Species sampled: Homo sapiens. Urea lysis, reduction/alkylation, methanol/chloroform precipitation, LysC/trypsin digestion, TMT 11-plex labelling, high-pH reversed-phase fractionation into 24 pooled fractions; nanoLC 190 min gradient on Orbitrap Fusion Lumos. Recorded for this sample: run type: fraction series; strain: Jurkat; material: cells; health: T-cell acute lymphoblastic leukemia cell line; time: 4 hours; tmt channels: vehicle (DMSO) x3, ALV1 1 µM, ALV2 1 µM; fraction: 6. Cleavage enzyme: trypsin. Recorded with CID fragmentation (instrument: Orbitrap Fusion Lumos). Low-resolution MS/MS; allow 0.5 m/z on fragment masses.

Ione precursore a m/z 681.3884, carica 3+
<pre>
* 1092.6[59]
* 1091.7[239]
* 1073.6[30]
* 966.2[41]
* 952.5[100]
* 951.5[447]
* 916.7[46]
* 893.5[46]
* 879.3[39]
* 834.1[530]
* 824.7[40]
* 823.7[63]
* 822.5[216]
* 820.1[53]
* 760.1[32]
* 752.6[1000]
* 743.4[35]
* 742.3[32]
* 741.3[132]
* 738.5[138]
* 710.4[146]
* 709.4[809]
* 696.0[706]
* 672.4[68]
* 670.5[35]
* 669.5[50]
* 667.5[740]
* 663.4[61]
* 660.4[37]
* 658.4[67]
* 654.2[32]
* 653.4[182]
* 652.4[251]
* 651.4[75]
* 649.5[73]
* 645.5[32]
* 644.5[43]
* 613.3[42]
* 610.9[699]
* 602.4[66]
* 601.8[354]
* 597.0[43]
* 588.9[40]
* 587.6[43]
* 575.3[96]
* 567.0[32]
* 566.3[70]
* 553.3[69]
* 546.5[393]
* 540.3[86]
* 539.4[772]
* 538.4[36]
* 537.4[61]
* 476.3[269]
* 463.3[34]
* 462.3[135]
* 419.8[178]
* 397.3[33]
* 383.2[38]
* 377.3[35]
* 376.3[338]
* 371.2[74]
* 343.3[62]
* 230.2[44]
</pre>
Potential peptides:
* [+229.1629]-HMDQPLPTAIGLYK[+229.1629] (99%)
Modifications: a TMT 6/10/11-plex tag on the N-terminus and a TMT 6/10/11-plex tag on K14
Calculated mass: 2041.1436 Da
Cleavages seen: 10 of 13
Protein: DNA repair protein complementing XP-C cells (XPC, Q01831)
Protein positions: 629-642
Protein's organism: Homo sapiens
Neutral mass: 2041.143 Da
Residues whose order the peaks leave open: H1-D3, P7-T8
Assignments:
376.3	y1
539.4	y2
652.4	y3
709.4	y4
822.5	y5
893.5	y6
1091.7	y8
546.5	y8^2+
651.4	y10^2+
613.3	b3
741.3	b4
371.2	b4^2+
419.8	b5^2+
951.5	b6
476.3	b6^2+
575.3	b8^2+
610.9	b9^2+
667.5	b10^2+
696.0	b11^2+
752.6	b12^2+
834.1	b13^2+
1073.6	y8-18
601.8	b9-18^2+
377.3	y1 13C
540.3	y2 13C
710.4	y4 13C
742.3	b4 13C
823.7	y5 13C
952.5	b6 13C
1092.6	y8 13C